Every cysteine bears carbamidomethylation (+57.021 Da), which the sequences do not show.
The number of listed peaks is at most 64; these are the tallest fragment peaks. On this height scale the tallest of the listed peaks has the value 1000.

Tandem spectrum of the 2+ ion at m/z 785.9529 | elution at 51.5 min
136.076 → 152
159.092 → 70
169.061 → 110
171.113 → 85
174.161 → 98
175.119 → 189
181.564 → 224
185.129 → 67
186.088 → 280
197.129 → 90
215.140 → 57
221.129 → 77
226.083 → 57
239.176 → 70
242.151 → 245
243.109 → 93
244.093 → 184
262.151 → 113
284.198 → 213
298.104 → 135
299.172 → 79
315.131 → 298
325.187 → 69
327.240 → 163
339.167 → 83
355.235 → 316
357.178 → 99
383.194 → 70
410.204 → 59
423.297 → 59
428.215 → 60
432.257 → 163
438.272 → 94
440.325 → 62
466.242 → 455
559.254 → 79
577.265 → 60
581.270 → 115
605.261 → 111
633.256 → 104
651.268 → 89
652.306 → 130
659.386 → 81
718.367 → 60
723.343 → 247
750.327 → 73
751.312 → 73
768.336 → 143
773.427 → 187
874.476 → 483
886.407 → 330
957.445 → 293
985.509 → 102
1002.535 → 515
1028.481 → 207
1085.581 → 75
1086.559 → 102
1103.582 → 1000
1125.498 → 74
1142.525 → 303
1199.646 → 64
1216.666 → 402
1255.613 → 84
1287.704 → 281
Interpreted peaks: 175.12 -> y1 +R, 262.15 -> y2 +S, 432.26 -> y3 +K[+42.0106], 659.39 -> y5 +NI, 773.43 -> y6 +N, 874.48 -> y7 +T, 1002.54 -> y8 +Q, 1103.58 -> y9 +T, 1216.67 -> y10 +L, 1287.70 -> y11 +A, 171.11 -> b2 +IG, 284.20 -> b3 +I, 355.24 -> b4 +A, 985.51 -> y8-NH3, 1085.58 -> y9-H2O, 1086.56 -> y9-NH3, 1199.65 -> y10-NH3, 327.24 -> a4, 185.13 -> int IA, 197.13 -> int LT-H2O, 215.14 -> int LT, 242.15 -> int GIA
Possible identities:
1) IGIALTQTNNIK[+42.0106]SR: high
Chemical formula: C67H119N21O22; Precursor error: +4.7 ppm; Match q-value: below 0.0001; Species: Saccharomyces cerevisiae; Order taken from the database: I1-G2, N10-I11

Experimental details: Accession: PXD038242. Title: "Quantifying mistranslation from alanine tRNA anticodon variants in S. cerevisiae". The sample analysed here came from Saccharomyces cerevisiae. Experimental condition: material: cells; medium: medium lacking leucine and uracil. Digested with trypsin. Spectra from Orbitrap Eclipse, fragmentation method HCD.